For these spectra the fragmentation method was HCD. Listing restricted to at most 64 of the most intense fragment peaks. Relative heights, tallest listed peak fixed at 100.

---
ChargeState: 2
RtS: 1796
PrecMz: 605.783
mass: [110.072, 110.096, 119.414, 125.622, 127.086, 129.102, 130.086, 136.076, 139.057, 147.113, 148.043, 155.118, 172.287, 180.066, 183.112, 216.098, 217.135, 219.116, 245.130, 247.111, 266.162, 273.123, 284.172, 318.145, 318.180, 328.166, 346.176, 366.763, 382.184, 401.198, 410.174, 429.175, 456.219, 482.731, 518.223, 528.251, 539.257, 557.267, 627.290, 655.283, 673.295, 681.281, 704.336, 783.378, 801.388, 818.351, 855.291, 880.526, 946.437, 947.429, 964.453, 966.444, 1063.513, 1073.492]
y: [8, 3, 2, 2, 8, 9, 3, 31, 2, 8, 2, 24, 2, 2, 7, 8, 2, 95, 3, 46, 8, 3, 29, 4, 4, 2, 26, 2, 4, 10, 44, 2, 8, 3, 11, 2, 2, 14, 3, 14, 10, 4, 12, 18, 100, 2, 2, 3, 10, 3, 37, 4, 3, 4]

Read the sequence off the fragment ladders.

Precursor record: m/z 605.783 | charge 2+ | neutral mass 1209.551 Da.

In the y series, reading runs from the C-terminus and begins at water plus a proton (19.018):
y1 147.113: +128.095 = K
y2 284.172: +137.059 = H
y4 456.219: +172.047 = a gap that may be D + G (this step gives no order)
y5 557.267: +101.048 = T
y6 704.336: +147.069 = F
y7 801.388: +97.052 = P
y8 964.453: +163.065 = Y
y9 1063.513: +99.060 = V
Going from the last y ion to the whole peptide (MH+): 147.05 = M(+15.99)

In the b series, reading runs from the N-terminus and begins at a proton (1.007):
b2 247.111: +246.104 = a gap that may be M(+15.99) + V (this step gives no order)
b3 410.174: +163.063 = Y

The steps fix M[Oxidation]VYPFT{172.047}HK, where a mass stands for residues that they leave open.

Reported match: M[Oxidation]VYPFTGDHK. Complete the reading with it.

172.047: GD, 172.048 by calculation
Its calculated mass is 1209.549 Da, and the precursor gives 1209.551.

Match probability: 99%
Annotated peaks: 801.388 is y7 | 219.116 is a2 | 247.111 is b2 | 410.174 is b3 | 964.453 is y8 | 136.076 is Imm-Y | 284.172 is y2 | 346.176 is b3-CH4SO | 783.378 is y7-H2O | 557.267 is y5 | 655.283 is PFTGDH internal | 704.336 is y6 | 518.223 is PFTGD internal | 401.198 is y7 2+ | 946.437 is y8-H2O | 129.102 is y1-H2O | 266.162 is y2-H2O | 110.072 is Imm-H | 456.219 is y4 | 147.113 is y1 | 183.112 is b2-CH4SO | 382.184 is a3 | 1063.513 is y9 | 130.086 is y1-NH3 | 947.429 is y8-NH3 | 245.130 is PF internal | 482.731 is y8 2+ | 217.135 is PF-CO internal | 539.257 is y5-H2O